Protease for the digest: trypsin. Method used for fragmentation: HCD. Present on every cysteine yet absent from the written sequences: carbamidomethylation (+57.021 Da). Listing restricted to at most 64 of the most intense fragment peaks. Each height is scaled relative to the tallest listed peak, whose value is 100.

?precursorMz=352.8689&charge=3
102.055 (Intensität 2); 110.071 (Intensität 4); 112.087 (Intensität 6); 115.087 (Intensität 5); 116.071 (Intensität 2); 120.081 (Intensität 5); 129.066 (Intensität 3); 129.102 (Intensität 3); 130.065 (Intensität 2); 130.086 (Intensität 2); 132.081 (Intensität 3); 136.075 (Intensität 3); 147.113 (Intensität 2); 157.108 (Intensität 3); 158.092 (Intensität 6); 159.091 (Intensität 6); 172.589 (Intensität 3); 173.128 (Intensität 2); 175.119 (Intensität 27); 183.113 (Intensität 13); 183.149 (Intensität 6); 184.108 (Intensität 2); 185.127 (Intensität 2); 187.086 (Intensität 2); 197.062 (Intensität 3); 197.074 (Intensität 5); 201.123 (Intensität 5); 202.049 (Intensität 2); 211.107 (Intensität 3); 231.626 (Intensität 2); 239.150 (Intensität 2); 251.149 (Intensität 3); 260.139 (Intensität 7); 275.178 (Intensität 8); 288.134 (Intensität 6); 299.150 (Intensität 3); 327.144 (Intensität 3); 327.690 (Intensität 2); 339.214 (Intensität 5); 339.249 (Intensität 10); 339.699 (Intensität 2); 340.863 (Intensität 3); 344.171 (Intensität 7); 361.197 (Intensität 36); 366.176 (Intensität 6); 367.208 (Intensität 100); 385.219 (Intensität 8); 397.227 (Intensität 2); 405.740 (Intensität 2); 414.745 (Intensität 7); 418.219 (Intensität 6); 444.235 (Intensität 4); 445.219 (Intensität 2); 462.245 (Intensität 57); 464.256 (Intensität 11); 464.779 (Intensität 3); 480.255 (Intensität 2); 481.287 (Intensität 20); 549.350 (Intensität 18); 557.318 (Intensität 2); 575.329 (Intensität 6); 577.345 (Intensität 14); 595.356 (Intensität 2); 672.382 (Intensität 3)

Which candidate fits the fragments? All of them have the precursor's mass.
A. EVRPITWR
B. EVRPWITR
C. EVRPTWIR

EVRPITWR, candidate A. Ion types: b and y; matched: 9 for A, 5 for B and 5 for C.

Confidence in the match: firm
Marked peaks: a1+ 102.055 | immonium R-NH3 112.087 | y1-H2O+ 157.108 | y1-NH3+ 158.092 | immonium W 159.091 | y2-NH3++ 172.589 | y1+ 175.119 | b3-H2O++ 184.108 | a2+ 201.123 | b2-H2O+ 211.107 | y3++ 231.626 | int. TW-CO 260.139 | int. TW 288.134 | y5-H2O++ 327.690 | b6-H2O++ 339.699 | y2-NH3+ 344.171 | y2+ 361.197 | b3-H2O+ 367.208 | b3+ 385.219 | y6-H2O++ 405.740 | y6++ 414.745 | y3-H2O+ 444.235 | y3-NH3+ 445.219 | y3+ 462.245 | b4-H2O+ 464.256 | y4-H2O+ 557.318 | y4+ 575.329 | b5-H2O+ 577.345 | b5+ 595.356 | y5+ 672.382